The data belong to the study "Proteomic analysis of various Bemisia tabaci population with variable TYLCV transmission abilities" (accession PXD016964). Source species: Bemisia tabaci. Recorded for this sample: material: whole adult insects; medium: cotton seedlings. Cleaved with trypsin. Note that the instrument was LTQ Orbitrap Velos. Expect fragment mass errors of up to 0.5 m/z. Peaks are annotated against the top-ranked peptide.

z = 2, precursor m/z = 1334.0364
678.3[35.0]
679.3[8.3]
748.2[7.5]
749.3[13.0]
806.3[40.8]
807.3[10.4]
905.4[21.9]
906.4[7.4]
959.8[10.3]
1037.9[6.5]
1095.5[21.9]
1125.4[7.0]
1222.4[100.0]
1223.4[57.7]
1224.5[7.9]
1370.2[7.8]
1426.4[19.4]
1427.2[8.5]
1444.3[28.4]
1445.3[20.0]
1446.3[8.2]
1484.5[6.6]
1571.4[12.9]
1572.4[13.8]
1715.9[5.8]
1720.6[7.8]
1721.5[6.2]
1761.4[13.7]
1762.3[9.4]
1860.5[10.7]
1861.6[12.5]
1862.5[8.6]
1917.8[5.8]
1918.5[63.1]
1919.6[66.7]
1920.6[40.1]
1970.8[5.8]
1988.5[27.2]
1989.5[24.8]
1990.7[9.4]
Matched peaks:
m/z 678.3: y6
m/z 806.3: y8 +GA
m/z 905.4: y9 +V
m/z 1125.4: y11 +GY
m/z 1222.4: y12 +P
m/z 1484.5: y14 +C[Methylthio]L
m/z 1571.4: y15 +S
m/z 1720.6: y16 +C[Methylthio]
m/z 959.8: y18^2 +PT
m/z 1037.9: y20^2 +GV
m/z 749.3: y7 or b7
m/z 1918.5: y18 or b18
m/z 679.3: y6 iso1
m/z 807.3: y8 iso1
m/z 906.4: y9 iso1
m/z 1223.4: y12 iso1
m/z 1572.4: y15 iso1
m/z 1721.5: y16 iso1
Top hit: C[Trioxidation]DVINGVPTC[Methylthio]SC[Methylthio]LPGYVGAPLSGC[Methylthio]R
Estimated probability: 35%
Precursor neutral mass: 2666.058 Da